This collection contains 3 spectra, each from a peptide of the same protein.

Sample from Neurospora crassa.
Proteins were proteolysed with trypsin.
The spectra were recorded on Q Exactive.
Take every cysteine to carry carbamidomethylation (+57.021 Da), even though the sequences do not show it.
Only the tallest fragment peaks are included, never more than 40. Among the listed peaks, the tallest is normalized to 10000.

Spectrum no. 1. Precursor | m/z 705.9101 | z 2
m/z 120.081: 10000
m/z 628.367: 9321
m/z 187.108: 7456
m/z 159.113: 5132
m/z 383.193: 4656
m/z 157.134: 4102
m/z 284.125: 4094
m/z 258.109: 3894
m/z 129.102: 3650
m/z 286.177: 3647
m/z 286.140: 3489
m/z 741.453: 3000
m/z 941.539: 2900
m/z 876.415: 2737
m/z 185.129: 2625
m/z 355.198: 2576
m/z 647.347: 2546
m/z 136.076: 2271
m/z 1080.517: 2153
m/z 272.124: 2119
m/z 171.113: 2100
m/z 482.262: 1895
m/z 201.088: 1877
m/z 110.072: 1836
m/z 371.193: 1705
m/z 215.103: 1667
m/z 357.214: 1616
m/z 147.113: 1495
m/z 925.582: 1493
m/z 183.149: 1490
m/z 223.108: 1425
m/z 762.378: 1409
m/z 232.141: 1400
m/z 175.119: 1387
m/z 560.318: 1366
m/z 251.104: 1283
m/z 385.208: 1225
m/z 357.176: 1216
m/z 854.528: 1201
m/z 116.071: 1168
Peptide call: SVVAEAIIPADVVK
Conf.: 0.99
Labelled peaks:
m/z 120.081: 10000 = n/a
m/z 628.367: 9321 = y6
m/z 187.108: 7456 = b2
m/z 159.113: 5132 = a2
m/z 383.193: 4656 = internal-PADV
m/z 157.134: 4102 = n/a
m/z 284.125: 4094 = internal-PAD
m/z 258.109: 3894 = n/a
m/z 129.102: 3650 = y1-H2O
m/z 286.177: 3647 = b3
m/z 286.140: 3489 = internal-ADV
m/z 741.453: 3000 = y7
m/z 941.539: 2900 = n/a
m/z 876.415: 2737 = n/a
m/z 185.129: 2625 = n/a
m/z 355.198: 2576 = n/a
m/z 647.347: 2546 = n/a
m/z 136.076: 2271 = n/a
m/z 1080.517: 2153 = n/a
m/z 272.124: 2119 = internal-AEA
m/z 171.113: 2100 = n/a
m/z 482.262: 1895 = internal-PADVV
m/z 201.088: 1877 = n/a
m/z 110.072: 1836 = n/a
m/z 371.193: 1705 = internal-VAEA
m/z 215.103: 1667 = n/a
m/z 357.214: 1616 = b4
m/z 147.113: 1495 = y1
m/z 925.582: 1493 = y9
m/z 183.149: 1490 = n/a
m/z 223.108: 1425 = n/a
m/z 762.378: 1409 = n/a
m/z 232.141: 1400 = n/a
m/z 175.119: 1387 = n/a
m/z 560.318: 1366 = n/a
m/z 251.104: 1283 = n/a
m/z 385.208: 1225 = internal-AEAI
m/z 357.176: 1216 = n/a
m/z 854.528: 1201 = y8
m/z 116.071: 1168 = n/a

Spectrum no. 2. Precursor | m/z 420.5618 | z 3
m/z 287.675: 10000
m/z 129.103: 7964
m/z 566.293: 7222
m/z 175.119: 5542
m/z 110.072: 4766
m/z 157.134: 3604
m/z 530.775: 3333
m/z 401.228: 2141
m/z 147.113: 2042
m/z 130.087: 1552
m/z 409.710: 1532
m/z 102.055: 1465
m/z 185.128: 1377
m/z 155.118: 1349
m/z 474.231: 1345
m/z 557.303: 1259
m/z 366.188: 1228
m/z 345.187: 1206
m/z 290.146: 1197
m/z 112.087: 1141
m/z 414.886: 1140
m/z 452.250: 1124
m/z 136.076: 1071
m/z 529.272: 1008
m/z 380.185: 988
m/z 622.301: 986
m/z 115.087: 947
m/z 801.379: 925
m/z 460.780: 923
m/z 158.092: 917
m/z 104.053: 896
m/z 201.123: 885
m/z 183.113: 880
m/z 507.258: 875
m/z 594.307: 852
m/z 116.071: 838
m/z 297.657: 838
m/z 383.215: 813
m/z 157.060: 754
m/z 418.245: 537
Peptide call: KALEEDGVSRR
Conf.: 0.99
Labelled peaks:
m/z 287.675: 10000 = y5^2
m/z 129.103: 7964 = n/a
m/z 566.293: 7222 = y10^2
m/z 175.119: 5542 = y1
m/z 110.072: 4766 = n/a
m/z 157.134: 3604 = internal-AL-CO
m/z 530.775: 3333 = y9^2
m/z 401.228: 2141 = y3-NH3
m/z 147.113: 2042 = n/a
m/z 130.087: 1552 = n/a
m/z 409.710: 1532 = y7^2
m/z 102.055: 1465 = imm. E
m/z 185.128: 1377 = internal-AL
m/z 155.118: 1349 = n/a
m/z 474.231: 1345 = y8^2
m/z 557.303: 1259 = n/a
m/z 366.188: 1228 = n/a
m/z 345.187: 1206 = y6^2
m/z 290.146: 1197 = n/a
m/z 112.087: 1141 = imm. R-NH3
m/z 414.886: 1140 = prec-NH3^3
m/z 452.250: 1124 = n/a
m/z 136.076: 1071 = n/a
m/z 529.272: 1008 = n/a
m/z 380.185: 988 = n/a
m/z 622.301: 986 = n/a
m/z 115.087: 947 = n/a
m/z 801.379: 925 = y7-NH3
m/z 460.780: 923 = n/a
m/z 158.092: 917 = y1-NH3
m/z 104.053: 896 = n/a
m/z 201.123: 885 = n/a
m/z 183.113: 880 = b2-NH3
m/z 507.258: 875 = n/a
m/z 594.307: 852 = n/a
m/z 116.071: 838 = n/a
m/z 297.657: 838 = n/a
m/z 383.215: 813 = n/a
m/z 157.060: 754 = n/a
m/z 418.245: 537 = n/a

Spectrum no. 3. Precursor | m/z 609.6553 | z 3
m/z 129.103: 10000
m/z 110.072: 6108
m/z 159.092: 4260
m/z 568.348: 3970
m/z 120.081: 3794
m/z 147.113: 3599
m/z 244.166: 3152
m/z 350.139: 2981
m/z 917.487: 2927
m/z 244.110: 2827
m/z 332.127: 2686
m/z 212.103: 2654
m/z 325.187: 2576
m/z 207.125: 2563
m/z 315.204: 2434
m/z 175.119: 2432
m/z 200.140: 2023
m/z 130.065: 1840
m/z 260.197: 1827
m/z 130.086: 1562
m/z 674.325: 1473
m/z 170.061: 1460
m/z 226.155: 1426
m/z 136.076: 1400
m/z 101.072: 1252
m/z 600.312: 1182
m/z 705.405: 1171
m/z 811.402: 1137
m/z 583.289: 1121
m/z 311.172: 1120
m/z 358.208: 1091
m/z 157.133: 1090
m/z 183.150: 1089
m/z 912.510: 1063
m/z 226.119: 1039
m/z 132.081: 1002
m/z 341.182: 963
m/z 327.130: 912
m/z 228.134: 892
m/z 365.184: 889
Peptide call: WGIKDPNVPDHPINPK
Conf.: 0.99
Labelled peaks:
m/z 129.103: 10000 = y1-H2O
m/z 110.072: 6108 = imm. H
m/z 159.092: 4260 = imm. W
m/z 568.348: 3970 = y5
m/z 120.081: 3794 = n/a
m/z 147.113: 3599 = y1
m/z 244.166: 3152 = y2
m/z 350.139: 2981 = n/a
m/z 917.487: 2927 = y8
m/z 244.110: 2827 = b2
m/z 332.127: 2686 = n/a
m/z 212.103: 2654 = n/a
m/z 325.187: 2576 = internal-PIN
m/z 207.125: 2563 = n/a
m/z 315.204: 2434 = n/a
m/z 175.119: 2432 = n/a
m/z 200.140: 2023 = n/a
m/z 130.065: 1840 = n/a
m/z 260.197: 1827 = n/a
m/z 130.086: 1562 = y1-NH3
m/z 674.325: 1473 = internal-PDHPIN
m/z 170.061: 1460 = n/a
m/z 226.155: 1426 = y2-H2O
m/z 136.076: 1400 = n/a
m/z 101.072: 1252 = n/a
m/z 600.312: 1182 = b5
m/z 705.405: 1171 = y6
m/z 811.402: 1137 = b7
m/z 583.289: 1121 = b5-NH3
m/z 311.172: 1120 = internal-PNV
m/z 358.208: 1091 = y3
m/z 157.133: 1090 = n/a
m/z 183.150: 1089 = n/a
m/z 912.510: 1063 = n/a
m/z 226.119: 1039 = n/a
m/z 132.081: 1002 = n/a
m/z 341.182: 963 = y3-NH3
m/z 327.130: 912 = internal-DPN
m/z 228.134: 892 = n/a
m/z 365.184: 889 = n/a

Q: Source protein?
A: 3-hydroxy-3-methylglutaryl coenzyme A reductase (NCU00712, Q7SET4).

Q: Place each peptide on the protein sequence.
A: KALEEDGVSRR (433-443), WGIKDPNVPDHPINPK (630-645), SVVAEAIIPADVVK (975-988).

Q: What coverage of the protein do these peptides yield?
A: Sequence coverage: 41/1173 residues, 3%.